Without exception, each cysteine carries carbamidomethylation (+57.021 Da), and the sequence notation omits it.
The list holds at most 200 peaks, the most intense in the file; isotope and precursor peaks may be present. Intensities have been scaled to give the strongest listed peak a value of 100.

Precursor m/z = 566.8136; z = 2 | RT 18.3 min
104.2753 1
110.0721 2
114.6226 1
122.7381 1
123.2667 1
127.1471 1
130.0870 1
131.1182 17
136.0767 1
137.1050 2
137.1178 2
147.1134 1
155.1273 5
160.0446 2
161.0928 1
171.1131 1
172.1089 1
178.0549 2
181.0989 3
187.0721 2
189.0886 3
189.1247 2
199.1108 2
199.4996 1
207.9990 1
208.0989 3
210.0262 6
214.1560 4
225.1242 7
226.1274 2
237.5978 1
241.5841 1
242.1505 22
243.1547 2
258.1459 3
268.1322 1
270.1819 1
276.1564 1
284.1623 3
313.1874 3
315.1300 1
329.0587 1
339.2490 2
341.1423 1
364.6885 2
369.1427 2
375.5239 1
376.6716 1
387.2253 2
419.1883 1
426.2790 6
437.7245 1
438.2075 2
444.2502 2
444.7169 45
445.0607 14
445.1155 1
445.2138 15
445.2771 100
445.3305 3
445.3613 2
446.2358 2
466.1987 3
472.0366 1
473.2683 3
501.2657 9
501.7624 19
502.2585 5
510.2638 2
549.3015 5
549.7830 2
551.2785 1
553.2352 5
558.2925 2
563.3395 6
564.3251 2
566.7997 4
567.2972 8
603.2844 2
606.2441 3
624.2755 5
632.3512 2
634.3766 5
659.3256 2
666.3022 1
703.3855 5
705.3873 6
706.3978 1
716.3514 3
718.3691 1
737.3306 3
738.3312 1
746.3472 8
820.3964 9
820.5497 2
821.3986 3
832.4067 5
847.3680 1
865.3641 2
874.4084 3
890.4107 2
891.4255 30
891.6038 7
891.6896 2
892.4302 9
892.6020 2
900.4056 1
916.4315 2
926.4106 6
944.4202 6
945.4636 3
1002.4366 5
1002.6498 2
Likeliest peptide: LQADAAHSALK(+8.01), probability 0.99
PTMs: a heavy SILAC label on K11; Formula: C42[13C]6H81N13[15N]2O16; Calculated mass: 1131.6128 Da; Mass error: -0.1 ppm; Cleavages seen: 7 of 10; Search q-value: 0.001; From protein: Uncharacterized protein YiaF (yiaF, P0ADK2); Order not fixed by the main ion series: L1-Q2, D4-A5, A9-L10
Fragment ions: immonium H = 110.0721, y1-H2O = 137.1178, y1 = 155.1273, a2 = 214.1560, b2-NH3 = 225.1242, b2-NH3 13C = 226.1274, b2 = 242.1505, b2 13C = 243.1547, b3 = 313.1874, QAD internal = 315.1300, y3 = 339.2490, y4 = 426.2790, y9-NH3^2+ = 437.7245, y10-H2O^2+ = 501.2657, y10-NH3^2+ = 501.7624, y10-NH3^2+ 13C = 502.2585, y5 = 563.3395, y6 = 634.3766

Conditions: This one is from Escherichia coli. The proteins underwent trypsin digestion. The spectra come from LTQ Orbitrap Elite, and fragmentation was by HCD.